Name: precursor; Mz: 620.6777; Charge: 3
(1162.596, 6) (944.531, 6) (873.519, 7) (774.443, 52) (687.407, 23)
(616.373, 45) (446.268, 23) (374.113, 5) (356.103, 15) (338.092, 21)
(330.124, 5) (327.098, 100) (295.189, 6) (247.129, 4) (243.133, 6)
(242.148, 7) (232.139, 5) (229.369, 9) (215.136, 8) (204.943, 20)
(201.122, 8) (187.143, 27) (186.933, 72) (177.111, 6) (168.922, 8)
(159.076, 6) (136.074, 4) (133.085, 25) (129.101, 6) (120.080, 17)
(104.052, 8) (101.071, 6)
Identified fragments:
- 774.443: y8
- 616.373: y6
- 187.143: a2
- 687.407: y7
- 446.268: y4
- 215.136: b2
- 104.052: imm(M)
- 242.148: internal-AGL
- 873.519: y9
- 944.531: y10
- 101.071: imm(Q)
- 232.139: y2
Top hit: TILELQSMAVSAGLTLGR [highly likely, 90%]
Modifications: none
Formula: C80H142N22O26S
Monoisotopic mass: 1859.0186 Da
Intensity explained: 38%
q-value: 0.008
Protein: MSHA biogenesis protein MshI (VC_0399, Q9KUW0)
Organism: Vibrio cholerae
Observed mass: 1859.011 Da
Residues the ladder does not order: T1-I2, L3-M8, G13-L14, T15-L16, G17-R18

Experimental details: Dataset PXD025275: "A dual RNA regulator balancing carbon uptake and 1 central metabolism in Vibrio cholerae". Biological source: Vibrio cholerae O1 biovar El Tor str. N16961. Anti-FLAG co-immunoprecipitation from mid-log LB cultures; SP3 cleanup, reduction, alkylation, trypsin digestion; nanoLC on Acclaim PepMap C18 (50 cm) coupled to Q Exactive Plus; Proteome Discoverer SequestHT search. Experimental condition: material: cell lysate immunoprecipitate; genotype: wild type with empty vector control; treatment: anti-FLAG pull-down; medium: LB; time: mid-log phase. The protease here was trypsin. Spectra were recorded on Q Exactive Plus using HCD fragmentation.